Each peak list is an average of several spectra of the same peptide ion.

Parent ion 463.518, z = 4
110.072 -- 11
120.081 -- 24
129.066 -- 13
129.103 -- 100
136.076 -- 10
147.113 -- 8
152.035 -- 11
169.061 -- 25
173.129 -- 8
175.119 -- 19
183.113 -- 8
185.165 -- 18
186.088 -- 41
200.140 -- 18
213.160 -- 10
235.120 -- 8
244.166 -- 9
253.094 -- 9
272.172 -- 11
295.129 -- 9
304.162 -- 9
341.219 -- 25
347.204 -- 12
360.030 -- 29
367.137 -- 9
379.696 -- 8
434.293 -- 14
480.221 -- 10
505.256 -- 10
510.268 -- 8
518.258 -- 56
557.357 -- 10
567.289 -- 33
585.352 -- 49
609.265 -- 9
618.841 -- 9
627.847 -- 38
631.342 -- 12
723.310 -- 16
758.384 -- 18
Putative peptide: GQVLAKPGTIKPHTKFE [90%]
Mods: none | Chemical formula: C85H139N23O23 | Intensity explained: 28% | Residues whose order the peaks leave open: G1-Q2, V3-K6, P7-K11, P12-K15, F16-E17
Interpreted peaks:
y2 +FE	295.129
y6	758.384
y6²⁺	379.696
y11²⁺	627.847
b2 +GQ	186.088
y11-H2O²⁺	618.841
b2-NH3	169.061
int QVL	341.219
Imm-H	110.072
Imm-F	120.081

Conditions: The sample derives from Escherichia coli. Note that fragmentation was by HCD.